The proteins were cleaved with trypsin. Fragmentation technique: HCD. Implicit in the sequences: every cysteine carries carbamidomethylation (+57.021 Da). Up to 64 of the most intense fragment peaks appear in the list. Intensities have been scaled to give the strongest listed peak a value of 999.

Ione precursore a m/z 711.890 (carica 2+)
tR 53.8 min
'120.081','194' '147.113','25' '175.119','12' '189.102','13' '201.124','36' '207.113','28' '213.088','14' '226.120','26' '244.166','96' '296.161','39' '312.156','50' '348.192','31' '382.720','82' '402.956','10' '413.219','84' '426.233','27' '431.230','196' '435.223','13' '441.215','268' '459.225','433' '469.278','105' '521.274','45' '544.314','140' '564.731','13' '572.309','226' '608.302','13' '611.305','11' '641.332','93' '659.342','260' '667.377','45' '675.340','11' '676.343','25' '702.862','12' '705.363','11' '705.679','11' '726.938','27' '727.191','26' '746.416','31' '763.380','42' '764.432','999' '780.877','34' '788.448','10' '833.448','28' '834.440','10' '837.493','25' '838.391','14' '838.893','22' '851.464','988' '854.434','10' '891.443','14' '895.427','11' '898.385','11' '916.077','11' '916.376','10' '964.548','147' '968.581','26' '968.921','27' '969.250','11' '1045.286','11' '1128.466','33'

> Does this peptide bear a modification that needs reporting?
Yep: cyclisation to pyroglutamate on the N-terminus.

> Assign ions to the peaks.
147.113 is y1, 244.166 is y2, 469.278 is y4, 667.377 is y6, 764.432 is y7, 382.720 is y7++, 851.464 is y8, 426.233 is y8++, 964.548 is y9, 312.156 is b3, 459.225 is b4, 572.309 is b5, 659.342 is b6, 746.416 is y7-H2O, 833.448 is y8-H2O, 834.440 is y8-NH3, 207.113 is b2-H2O, 441.215 is b4-H2O, 641.332 is b6-H2O, 431.230 is a4, 544.314 is a5, 201.124 is LS internal, 226.120 is PQ internal, 296.161 is PPT internal, 348.192 is LSF internal, 435.223 is SFIS internal, 521.274 is PPTPQ internal, 120.081 is imm(F)

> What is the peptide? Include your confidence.
[-17.0265]-QLSFISPPTPQPK
Confidence: good, 90%